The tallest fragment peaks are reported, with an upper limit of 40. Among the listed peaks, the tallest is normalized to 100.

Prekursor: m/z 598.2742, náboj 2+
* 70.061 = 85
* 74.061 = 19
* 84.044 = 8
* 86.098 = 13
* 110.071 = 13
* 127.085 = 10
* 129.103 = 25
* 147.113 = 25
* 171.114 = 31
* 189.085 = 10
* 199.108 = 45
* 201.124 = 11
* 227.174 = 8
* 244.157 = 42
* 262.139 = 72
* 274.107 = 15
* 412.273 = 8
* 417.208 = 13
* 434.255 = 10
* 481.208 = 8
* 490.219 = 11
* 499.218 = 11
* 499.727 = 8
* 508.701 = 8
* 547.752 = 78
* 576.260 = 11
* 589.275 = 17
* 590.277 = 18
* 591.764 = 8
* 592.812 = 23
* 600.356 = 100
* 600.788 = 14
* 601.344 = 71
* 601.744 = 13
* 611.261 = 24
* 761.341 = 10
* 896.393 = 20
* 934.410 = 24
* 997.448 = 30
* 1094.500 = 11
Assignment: TPTGDLSFDDK (secure)
Modified residues: none
Molecular formula: C51H78N12O21
From protein: Branched-chain amino acids ABC transporter-periplasmic leucine binding subunit (livK, Q88NR4)
Protein positions: 336-346
Measured neutral mass: 1194.534 Da
Fragment assignments:
a1 74.06
imm L/I 86.10
y1-18 129.10
y1 147.11
a2 171.11
b2 199.11
LS internal 201.12
y2 262.14
y9-18^2+ 490.22
y9^2+ 499.22
y10^2+ 547.75
p-18^2+ 589.28
y5 611.26
y8 896.39
b9 934.41
y9 997.45
y10 1094.50

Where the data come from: Species: Pseudomonas putida KT2440. Pseudomonas putida KT2440 was grown on a lignin-derived liquor from sorghum biomass (BCD liquor) and on a model aromatic compound to compare global protein responses. Proteomics of cell pellets was compared across culture conditions and growth times. Conditions of this sample: strain: KT2440; material: cell pellet; time: 10 hours. Peptides were produced with trypsin as the protease. The experiment used 6550 iFunnel Q-TOF LC/MS as its mass spectrometer.